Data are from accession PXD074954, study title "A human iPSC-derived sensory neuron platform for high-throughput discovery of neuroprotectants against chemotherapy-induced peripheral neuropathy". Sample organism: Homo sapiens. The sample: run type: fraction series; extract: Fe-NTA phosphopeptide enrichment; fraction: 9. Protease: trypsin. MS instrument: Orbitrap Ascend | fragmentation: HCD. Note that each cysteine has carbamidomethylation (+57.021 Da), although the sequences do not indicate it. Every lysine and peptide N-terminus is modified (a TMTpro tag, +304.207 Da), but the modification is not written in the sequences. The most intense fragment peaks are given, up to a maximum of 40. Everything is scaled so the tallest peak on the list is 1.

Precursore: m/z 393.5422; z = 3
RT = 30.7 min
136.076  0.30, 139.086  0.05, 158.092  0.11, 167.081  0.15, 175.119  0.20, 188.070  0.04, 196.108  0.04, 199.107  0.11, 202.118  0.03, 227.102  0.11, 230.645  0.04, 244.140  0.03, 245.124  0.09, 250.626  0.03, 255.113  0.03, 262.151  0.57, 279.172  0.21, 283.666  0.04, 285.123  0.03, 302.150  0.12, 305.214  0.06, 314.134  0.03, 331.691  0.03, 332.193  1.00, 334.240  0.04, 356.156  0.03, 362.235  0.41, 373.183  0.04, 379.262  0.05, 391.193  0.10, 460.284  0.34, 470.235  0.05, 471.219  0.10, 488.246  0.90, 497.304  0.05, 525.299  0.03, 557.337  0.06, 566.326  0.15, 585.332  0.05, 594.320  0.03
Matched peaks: 136.076 immonium Y | 139.086 internal S[Dehydrated]P-CO | 158.092 y1-NH3 | 167.081 internal S[Dehydrated]P | 175.119 y1 | 199.107 internal PE-CO | 227.102 internal PE | 244.140 y2-H2O | 245.124 y2-NH3 | 262.151 y2 | 305.214 whole tag | 314.134 internal PES | 334.240 a1 | 362.235 b1 | 373.183 y3-H2O | 391.193 y3 | 470.235 y4-H2O | 471.219 y4-NH3 | 488.246 y4 | 497.304 a2 | 525.299 b2 | 566.326 a3 | 594.320 b3
What it could be: {"GYS[Dehydrated]PPESR": "probable, 90%"}
Modified residues: dehydration on S3
Theoretical neutral mass: 1177.6052 Da
Error: -0.4 ppm
Cleavages seen: 7 of 7
Taxon: Homo sapiens
Measured neutral mass: 1177.605 Da
Order not fixed by the main ion series: none